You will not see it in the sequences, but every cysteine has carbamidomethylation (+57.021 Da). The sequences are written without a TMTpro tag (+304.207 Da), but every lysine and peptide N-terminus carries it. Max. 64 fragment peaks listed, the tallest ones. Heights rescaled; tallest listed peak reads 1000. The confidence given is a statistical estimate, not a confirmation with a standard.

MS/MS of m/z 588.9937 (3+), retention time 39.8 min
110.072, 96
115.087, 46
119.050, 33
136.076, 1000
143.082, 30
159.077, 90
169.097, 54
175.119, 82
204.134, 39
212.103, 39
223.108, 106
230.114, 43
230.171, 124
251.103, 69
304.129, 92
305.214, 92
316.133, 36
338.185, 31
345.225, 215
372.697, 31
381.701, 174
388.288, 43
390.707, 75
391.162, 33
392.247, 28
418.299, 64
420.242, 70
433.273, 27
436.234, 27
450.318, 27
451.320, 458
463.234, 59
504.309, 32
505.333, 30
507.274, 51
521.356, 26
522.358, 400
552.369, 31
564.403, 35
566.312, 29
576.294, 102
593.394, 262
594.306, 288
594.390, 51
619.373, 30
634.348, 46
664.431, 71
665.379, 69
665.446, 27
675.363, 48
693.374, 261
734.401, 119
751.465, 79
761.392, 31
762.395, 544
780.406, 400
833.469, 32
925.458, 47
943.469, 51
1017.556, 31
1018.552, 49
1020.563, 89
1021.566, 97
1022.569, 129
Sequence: DSSVSYASAAAK
Match confidence: 99%
Formula: C64[13C]14H127N15[15N]4O26 | Calculated monoisotopic mass: 1763.9551 Da | Precursor mass error: +2.4 ppm | Bonds covered: 11 of 11 | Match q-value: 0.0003 | Neutral mass: 1763.959 Da
Marked peaks:
internal-AA-CO: 115.087
imm Y: 136.076
internal-AA: 143.082
internal-AS: 159.077
internal-ASA-H2O: 212.103
internal-SY-CO: 223.108
internal-ASA: 230.114
internal-SY: 251.103
intact tag: 305.214
a1: 392.247
b1: 420.242
y1: 451.320
y2-NH3: 505.333
b2: 507.274
y2: 522.358
a3: 566.312
b3-H2O: 576.294
y3: 593.394
b3: 594.306
y4: 664.431
a4: 665.379
b4-H2O: 675.363
b4: 693.374
y5: 751.465
b5-H2O: 762.395
b5: 780.406
b6-H2O: 925.458
b6: 943.469

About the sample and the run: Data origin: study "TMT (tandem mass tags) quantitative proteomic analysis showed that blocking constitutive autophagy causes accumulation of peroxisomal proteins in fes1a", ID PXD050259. Organism of origin: Arabidopsis thaliana. The sample: material: seedlings; medium: MS solid medium. Enzyme: trypsin. Run on Q Exactive HF, fragmented with HCD.